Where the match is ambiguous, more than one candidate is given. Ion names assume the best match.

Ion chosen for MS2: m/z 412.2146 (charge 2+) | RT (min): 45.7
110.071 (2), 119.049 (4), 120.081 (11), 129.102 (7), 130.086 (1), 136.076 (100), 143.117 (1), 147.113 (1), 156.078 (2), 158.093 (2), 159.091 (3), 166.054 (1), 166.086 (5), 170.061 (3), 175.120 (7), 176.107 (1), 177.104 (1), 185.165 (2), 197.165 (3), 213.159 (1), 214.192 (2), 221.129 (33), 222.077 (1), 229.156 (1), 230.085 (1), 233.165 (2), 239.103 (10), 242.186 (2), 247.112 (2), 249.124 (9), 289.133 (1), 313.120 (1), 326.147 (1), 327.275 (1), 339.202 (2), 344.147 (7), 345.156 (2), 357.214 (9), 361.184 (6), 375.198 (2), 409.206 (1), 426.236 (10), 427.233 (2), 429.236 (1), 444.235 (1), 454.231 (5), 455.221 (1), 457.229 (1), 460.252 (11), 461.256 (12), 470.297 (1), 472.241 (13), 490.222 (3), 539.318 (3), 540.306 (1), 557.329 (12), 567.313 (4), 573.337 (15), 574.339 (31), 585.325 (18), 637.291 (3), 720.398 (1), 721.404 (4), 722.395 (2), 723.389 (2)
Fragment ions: 239.103 = y2; 242.186 = b2; 357.214 = b3; 472.241 = b4; 585.325 = b5; 339.202 = b3-H2O; 454.231 = b4-H2O; 567.313 = b5-H2O; 214.192 = a2; 557.329 = a5; 344.147 = internal LDD; 457.229 = internal LDDL; 136.076 = Y immonium
ID: KLDDLYG
P(correct): 85%
PTMs: none
Error: +2.8 ppm
Share of listed intensity explained: 45%
Cleavages seen: 4 of 6
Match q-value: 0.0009
Taxon: Danio rerio
Neutral mass: 822.415 Da
Specificity: one end was not made by the enzyme

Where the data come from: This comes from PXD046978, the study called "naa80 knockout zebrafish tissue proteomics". Organism: Danio rerio. Tissue lysis in NP-40 buffer, reduction/alkylation, protein aggregation capture on magnetic beads, trypsin/LysC digestion, C18 desalting; nanoLC 50 cm C18, 195 min gradient, Orbitrap Exploris 480 DDA Top15 HCD. Sample conditions: material: gut; genotype: wild type. Protein cleavage by trypsin. Mass spectrometer: Orbitrap Exploris 480. Fragmentation method: HCD.